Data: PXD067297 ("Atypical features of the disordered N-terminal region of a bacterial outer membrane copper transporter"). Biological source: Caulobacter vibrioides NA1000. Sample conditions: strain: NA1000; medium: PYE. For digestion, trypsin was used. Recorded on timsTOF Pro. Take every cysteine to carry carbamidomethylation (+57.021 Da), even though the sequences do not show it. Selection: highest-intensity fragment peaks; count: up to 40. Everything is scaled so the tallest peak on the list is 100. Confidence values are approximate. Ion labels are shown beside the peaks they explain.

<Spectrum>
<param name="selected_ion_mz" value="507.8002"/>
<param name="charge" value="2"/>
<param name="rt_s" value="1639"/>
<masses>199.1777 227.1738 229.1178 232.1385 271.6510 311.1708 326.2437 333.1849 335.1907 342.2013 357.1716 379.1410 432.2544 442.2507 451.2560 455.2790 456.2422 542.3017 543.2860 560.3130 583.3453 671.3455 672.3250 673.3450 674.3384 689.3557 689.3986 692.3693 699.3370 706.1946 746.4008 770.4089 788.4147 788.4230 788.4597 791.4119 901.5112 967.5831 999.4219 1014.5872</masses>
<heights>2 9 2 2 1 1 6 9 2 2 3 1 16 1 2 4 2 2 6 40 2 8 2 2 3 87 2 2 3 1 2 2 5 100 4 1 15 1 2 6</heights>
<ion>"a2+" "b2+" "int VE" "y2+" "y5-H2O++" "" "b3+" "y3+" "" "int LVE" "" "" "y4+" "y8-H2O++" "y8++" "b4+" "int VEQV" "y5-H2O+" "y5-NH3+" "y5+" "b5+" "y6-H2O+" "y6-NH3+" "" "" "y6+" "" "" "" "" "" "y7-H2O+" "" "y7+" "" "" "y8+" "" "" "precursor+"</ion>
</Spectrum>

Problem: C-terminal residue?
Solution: It is arginine (R).

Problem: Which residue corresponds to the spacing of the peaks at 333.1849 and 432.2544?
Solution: A residue mass of 99.0684, that of valine (V), matches the observed gap of 99.0695.

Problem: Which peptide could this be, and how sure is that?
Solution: LLVEQVTGR
Estimated probability: 99%

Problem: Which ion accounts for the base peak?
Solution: m/z 788.4230 is y7+: the last 7 residues (VEQVTGR), charge 1+.

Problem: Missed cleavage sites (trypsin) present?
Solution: No, none.